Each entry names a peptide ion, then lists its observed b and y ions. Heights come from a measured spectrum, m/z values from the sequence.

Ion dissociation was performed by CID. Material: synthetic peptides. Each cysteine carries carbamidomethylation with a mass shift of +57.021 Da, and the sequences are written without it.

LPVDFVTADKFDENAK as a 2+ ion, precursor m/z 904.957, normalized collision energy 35
x = 310.213, ab = 2, assignment = b3
x = 332.193, ab = 5, assignment = y3
x = 425.239, ab = 13, assignment = b4
x = 461.235, ab = 19, assignment = y4
x = 483.730, ab = 1, assignment = y8²⁺
x = 519.249, ab = 1, assignment = y9²⁺
x = 569.772, ab = 3, assignment = y10²⁺
x = 572.308, ab = 10, assignment = b5
x = 576.262, ab = 10, assignment = y5
x = 617.329, ab = 1, assignment = b11²⁺
x = 619.307, ab = 3, assignment = y11²⁺
x = 671.376, ab = 19, assignment = b6
x = 674.843, ab = 3, assignment = b12²⁺
x = 692.841, ab = 19, assignment = y12²⁺
x = 723.331, ab = 20, assignment = y6
x = 739.364, ab = 2, assignment = b13²⁺
x = 750.354, ab = 26, assignment = y13²⁺
x = 772.424, ab = 7, assignment = b7
x = 796.386, ab = 4, assignment = b14²⁺
x = 799.888, ab = 17, assignment = y14²⁺
x = 831.904, ab = 9, assignment = b15²⁺
x = 843.461, ab = 7, assignment = b8
x = 848.415, ab = 78, assignment = y15²⁺
x = 851.426, ab = 47, assignment = y7
x = 958.488, ab = 23, assignment = b9
x = 966.453, ab = 35, assignment = y8
x = 1037.490, ab = 41, assignment = y9
x = 1086.583, ab = 7, assignment = b10
x = 1138.537, ab = 100, assignment = y10
x = 1233.651, ab = 8, assignment = b11
x = 1237.606, ab = 40, assignment = y11
x = 1348.678, ab = 27, assignment = b12
x = 1384.674, ab = 25, assignment = y12
x = 1477.721, ab = 11, assignment = b13
x = 1499.701, ab = 16, assignment = y13
x = 1591.764, ab = 5, assignment = b14
x = 1598.770, ab = 9, assignment = y14
x = 1662.801, ab = 5, assignment = b15
x = 1695.822, ab = 1, assignment = y15

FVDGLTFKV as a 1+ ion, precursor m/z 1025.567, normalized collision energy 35
x = 362.171, ab = 7, assignment = b3
x = 393.250, ab = 10, assignment = y3
x = 419.193, ab = 7, assignment = b4
x = 494.297, ab = 32, assignment = y4
x = 532.277, ab = 10, assignment = b5
x = 607.381, ab = 5, assignment = y5
x = 633.324, ab = 31, assignment = b6
x = 664.403, ab = 100, assignment = y6
x = 779.430, ab = 37, assignment = y7
x = 780.393, ab = 46, assignment = b7
x = 878.498, ab = 3, assignment = y8
x = 908.488, ab = 41, assignment = b8

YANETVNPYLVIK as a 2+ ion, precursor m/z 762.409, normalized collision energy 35
x = 235.108, ab = 2, assignment = b2
x = 260.197, ab = 12, assignment = y2
x = 349.151, ab = 7, assignment = b3
x = 359.265, ab = 11, assignment = y3
x = 423.758, ab = 1, assignment = y7²⁺
x = 472.349, ab = 6, assignment = y4
x = 473.292, ab = 2, assignment = y8²⁺
x = 478.193, ab = 16, assignment = b4
x = 523.816, ab = 1, assignment = y9²⁺
x = 579.241, ab = 14, assignment = b5
x = 588.337, ab = 1, assignment = y10²⁺
x = 635.413, ab = 2, assignment = y5
x = 645.359, ab = 22, assignment = y11²⁺
x = 678.309, ab = 15, assignment = b6
x = 680.877, ab = 3, assignment = y12²⁺
x = 732.465, ab = 51, assignment = y6
x = 792.352, ab = 11, assignment = b7
x = 846.508, ab = 100, assignment = y7
x = 889.405, ab = 1, assignment = b8
x = 945.577, ab = 59, assignment = y8
x = 1046.625, ab = 56, assignment = y9
x = 1052.468, ab = 3, assignment = b9
x = 1165.552, ab = 7, assignment = b10
x = 1175.667, ab = 13, assignment = y10
x = 1264.621, ab = 15, assignment = b11
x = 1289.710, ab = 8, assignment = y11
x = 1360.747, ab = 6, assignment = y12
x = 1377.705, ab = 12, assignment = b12

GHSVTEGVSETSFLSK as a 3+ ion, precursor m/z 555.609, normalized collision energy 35
x = 174.118, ab = 1, assignment = y3²⁺
x = 191.098, ab = 1, assignment = b4²⁺
x = 195.088, ab = 2, assignment = b2
x = 234.145, ab = 20, assignment = y2
x = 282.120, ab = 4, assignment = b3
x = 291.168, ab = 13, assignment = y5²⁺
x = 306.143, ab = 2, assignment = b6²⁺
x = 334.654, ab = 6, assignment = b7²⁺
x = 347.229, ab = 14, assignment = y3
x = 381.188, ab = 12, assignment = b4
x = 384.188, ab = 63, assignment = b8²⁺
x = 406.213, ab = 6, assignment = y7²⁺
x = 427.704, ab = 29, assignment = b9²⁺
x = 449.729, ab = 67, assignment = y8²⁺
x = 482.236, ab = 11, assignment = b5
x = 492.225, ab = 40, assignment = b10²⁺
x = 494.297, ab = 46, assignment = y4
x = 499.264, ab = 30, assignment = y9²⁺
x = 527.774, ab = 100, assignment = y10²⁺
x = 542.749, ab = 69, assignment = b11²⁺
x = 581.329, ab = 55, assignment = y5
x = 586.265, ab = 31, assignment = b12²⁺
x = 592.296, ab = 12, assignment = y11²⁺
x = 611.278, ab = 16, assignment = b6
x = 642.820, ab = 11, assignment = y12²⁺
x = 659.799, ab = 18, assignment = b13²⁺
x = 668.300, ab = 35, assignment = b7
x = 682.377, ab = 85, assignment = y6
x = 692.354, ab = 9, assignment = y13²⁺
x = 716.341, ab = 67, assignment = b14²⁺
x = 759.857, ab = 35, assignment = b15²⁺
x = 767.368, ab = 57, assignment = b8
x = 804.399, ab = 10, assignment = y15²⁺
x = 811.420, ab = 33, assignment = y7
x = 854.400, ab = 10, assignment = b9
x = 898.452, ab = 68, assignment = y8
x = 983.443, ab = 3, assignment = b10
x = 997.520, ab = 2, assignment = y9
x = 1054.542, ab = 1, assignment = y10
x = 1084.491, ab = 1, assignment = b11
x = 1318.591, ab = 1, assignment = b13

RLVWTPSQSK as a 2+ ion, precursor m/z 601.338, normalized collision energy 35
x = 234.145, ab = 19, assignment = y2
x = 270.192, ab = 4, assignment = b2
x = 324.172, ab = 1, assignment = y6²⁺
x = 328.698, ab = 1, assignment = b5²⁺
x = 362.203, ab = 3, assignment = y3
x = 369.261, ab = 14, assignment = b3
x = 417.211, ab = 1, assignment = y7²⁺
x = 420.740, ab = 5, assignment = b7²⁺
x = 449.235, ab = 11, assignment = y4
x = 466.745, ab = 1, assignment = y8²⁺
x = 484.769, ab = 1, assignment = b8²⁺
x = 523.287, ab = 1, assignment = y9²⁺
x = 528.285, ab = 21, assignment = b9²⁺
x = 546.288, ab = 65, assignment = y5
x = 555.340, ab = 38, assignment = b4
x = 647.336, ab = 20, assignment = y6
x = 656.388, ab = 100, assignment = b5
x = 753.441, ab = 2, assignment = b6
x = 833.415, ab = 12, assignment = y7
x = 840.473, ab = 29, assignment = b7
x = 932.484, ab = 6, assignment = y8
x = 968.531, ab = 62, assignment = b8
x = 1045.568, ab = 10, assignment = y9
x = 1055.563, ab = 55, assignment = b9

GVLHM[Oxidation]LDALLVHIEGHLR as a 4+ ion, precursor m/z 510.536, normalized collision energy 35
x = 157.097, ab = 2, assignment = b2
x = 175.119, ab = 1, assignment = y1
x = 204.124, ab = 1, assignment = b4²⁺
x = 204.447, ab = 1, assignment = y5³⁺
x = 213.135, ab = 1, assignment = y3²⁺
x = 241.645, ab = 1, assignment = y4²⁺
x = 242.142, ab = 1, assignment = y6³⁺
x = 270.181, ab = 1, assignment = b3
x = 277.641, ab = 1, assignment = b5²⁺
x = 288.203, ab = 2, assignment = y2
x = 306.167, ab = 1, assignment = y5²⁺
x = 334.183, ab = 1, assignment = b6²⁺
x = 358.545, ab = 4, assignment = y9³⁺
x = 362.709, ab = 1, assignment = y6²⁺
x = 391.697, ab = 6, assignment = b7²⁺
x = 407.240, ab = 1, assignment = b4
x = 419.919, ab = 3, assignment = y11³⁺
x = 425.262, ab = 1, assignment = y3
x = 427.215, ab = 6, assignment = b8²⁺
x = 431.238, ab = 8, assignment = y7²⁺
x = 439.245, ab = 1, assignment = b12³⁺
x = 458.261, ab = 1, assignment = y12³⁺
x = 476.939, ab = 1, assignment = b13³⁺
x = 480.772, ab = 29, assignment = y8²⁺
x = 482.283, ab = 5, assignment = y4
x = 483.758, ab = 6, assignment = b9²⁺
x = 495.956, ab = 1, assignment = y13³⁺
x = 519.953, ab = 1, assignment = b14³⁺
x = 537.314, ab = 29, assignment = y9²⁺
x = 538.961, ab = 1, assignment = b15³⁺
x = 540.299, ab = 3, assignment = b10²⁺
x = 544.968, ab = 1, assignment = y14³⁺
x = 554.276, ab = 1, assignment = b5
x = 584.647, ab = 1, assignment = b16³⁺
x = 589.834, ab = 1, assignment = b11²⁺
x = 590.654, ab = 9, assignment = y15³⁺
x = 593.856, ab = 11, assignment = y10²⁺
x = 611.326, ab = 2, assignment = y5
x = 622.342, ab = 7, assignment = b17³⁺
x = 628.349, ab = 100, assignment = y16³⁺
x = 629.375, ab = 36, assignment = y11²⁺
x = 658.363, ab = 1, assignment = b12²⁺
x = 661.372, ab = 1, assignment = y17³⁺
x = 667.360, ab = 1, assignment = b6
x = 686.888, ab = 14, assignment = y12²⁺
x = 724.410, ab = 2, assignment = y6
x = 743.430, ab = 1, assignment = y13²⁺
x = 779.427, ab = 2, assignment = b14²⁺
x = 782.387, ab = 3, assignment = b7
x = 816.948, ab = 3, assignment = y14²⁺
x = 853.424, ab = 6, assignment = b8
x = 861.469, ab = 1, assignment = y7
x = 876.467, ab = 1, assignment = b16²⁺
x = 960.537, ab = 1, assignment = y8
x = 966.508, ab = 2, assignment = b9
x = 1073.621, ab = 1, assignment = y9
x = 1079.592, ab = 1, assignment = b10
x = 1178.660, ab = 1, assignment = b11

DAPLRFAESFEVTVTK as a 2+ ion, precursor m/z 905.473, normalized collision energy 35
x = 284.124, ab = 1, assignment = b3
x = 347.229, ab = 1, assignment = y3
x = 397.208, ab = 1, assignment = b4
x = 448.277, ab = 4, assignment = y4
x = 494.248, ab = 1, assignment = b9²⁺
x = 520.269, ab = 1, assignment = y9²⁺
x = 547.345, ab = 6, assignment = y5
x = 553.309, ab = 2, assignment = b5
x = 629.322, ab = 3, assignment = y11²⁺
x = 632.304, ab = 4, assignment = b11²⁺
x = 676.388, ab = 3, assignment = y6
x = 681.838, ab = 2, assignment = b12²⁺
x = 700.378, ab = 3, assignment = b6
x = 707.372, ab = 4, assignment = y12²⁺
x = 732.362, ab = 6, assignment = b13²⁺
x = 763.914, ab = 2, assignment = y13²⁺
x = 781.896, ab = 2, assignment = b14²⁺
x = 812.441, ab = 8, assignment = y14²⁺
x = 823.456, ab = 4, assignment = y7
x = 832.420, ab = 5, assignment = b15²⁺
x = 847.959, ab = 100, assignment = y15²⁺
x = 900.457, ab = 1, assignment = b8
x = 910.488, ab = 2, assignment = y8
x = 987.489, ab = 3, assignment = b9
x = 1039.531, ab = 2, assignment = y9
x = 1110.568, ab = 2, assignment = y10
x = 1134.558, ab = 3, assignment = b10
x = 1257.636, ab = 2, assignment = y11
x = 1263.600, ab = 9, assignment = b11
x = 1362.669, ab = 6, assignment = b12
x = 1413.737, ab = 1, assignment = y12
x = 1463.717, ab = 3, assignment = b13
x = 1526.821, ab = 1, assignment = y13
x = 1562.785, ab = 7, assignment = b14
x = 1623.874, ab = 1, assignment = y14
x = 1663.833, ab = 2, assignment = b15

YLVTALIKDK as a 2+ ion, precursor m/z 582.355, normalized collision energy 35
x = 262.140, ab = 8, assignment = y2
x = 277.155, ab = 51, assignment = b2
x = 308.705, ab = 1, assignment = y5²⁺
x = 344.224, ab = 1, assignment = y6²⁺
x = 376.223, ab = 9, assignment = b3
x = 390.235, ab = 11, assignment = y3
x = 394.747, ab = 2, assignment = y7²⁺
x = 444.282, ab = 39, assignment = y8²⁺
x = 477.271, ab = 5, assignment = b4
x = 500.824, ab = 15, assignment = y9²⁺
x = 503.319, ab = 19, assignment = y4
x = 509.303, ab = 1, assignment = b9²⁺
x = 548.308, ab = 5, assignment = b5
x = 616.403, ab = 26, assignment = y5
x = 661.392, ab = 7, assignment = b6
x = 687.440, ab = 32, assignment = y6
x = 774.476, ab = 5, assignment = b7
x = 788.488, ab = 89, assignment = y7
x = 887.556, ab = 100, assignment = y8
x = 902.571, ab = 2, assignment = b8
x = 1000.640, ab = 4, assignment = y9
x = 1017.598, ab = 10, assignment = b9

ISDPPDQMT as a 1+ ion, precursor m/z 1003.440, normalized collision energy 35
x = 379.165, ab = 1, assignment = y3
x = 413.203, ab = 1, assignment = b4
x = 494.192, ab = 1, assignment = y4
x = 510.256, ab = 1, assignment = b5
x = 591.244, ab = 5, assignment = y5
x = 625.283, ab = 4, assignment = b6
x = 688.297, ab = 100, assignment = y6
x = 753.341, ab = 26, assignment = b7
x = 803.324, ab = 24, assignment = y7
x = 884.382, ab = 56, assignment = b8
x = 890.356, ab = 2, assignment = y8